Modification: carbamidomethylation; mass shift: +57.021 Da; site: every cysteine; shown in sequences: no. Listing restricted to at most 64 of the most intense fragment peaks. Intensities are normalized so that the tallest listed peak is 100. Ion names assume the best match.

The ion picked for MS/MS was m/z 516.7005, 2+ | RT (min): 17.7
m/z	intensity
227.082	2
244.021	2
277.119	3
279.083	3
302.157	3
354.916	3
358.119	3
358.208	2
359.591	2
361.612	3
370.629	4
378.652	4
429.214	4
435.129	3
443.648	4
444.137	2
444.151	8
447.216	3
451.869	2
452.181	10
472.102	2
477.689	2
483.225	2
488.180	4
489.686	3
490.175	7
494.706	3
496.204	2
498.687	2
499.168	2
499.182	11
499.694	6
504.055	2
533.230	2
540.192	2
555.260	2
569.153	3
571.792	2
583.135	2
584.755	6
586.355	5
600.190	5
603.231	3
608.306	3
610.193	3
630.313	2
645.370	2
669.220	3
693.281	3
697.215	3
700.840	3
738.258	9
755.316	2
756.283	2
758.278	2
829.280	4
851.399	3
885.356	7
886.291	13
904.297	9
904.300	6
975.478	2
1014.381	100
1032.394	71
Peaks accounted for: y4 at 447.216, y5 at 600.190, y7 at 756.283, y7^2 at 378.652, y8^2 at 452.181, b2 at 277.119, b7 at 829.280, b8 at 886.291, y4-18 at 429.214, y8-18 at 885.356, b6-18 at 697.215, p at 1032.394
Match: EFGVDENGK with a calcium ion in place of two protons (+37.947 Da); the site is not settled (possible)
Precursor neutral mass: 1031.386 Da

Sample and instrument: Species sampled: Caulobacter vibrioides NA1000. Conditions of this sample: strain: NA1000; medium: PYE. Proteins were subjected to digestion with trypsin. Instrument used: timsTOF Pro.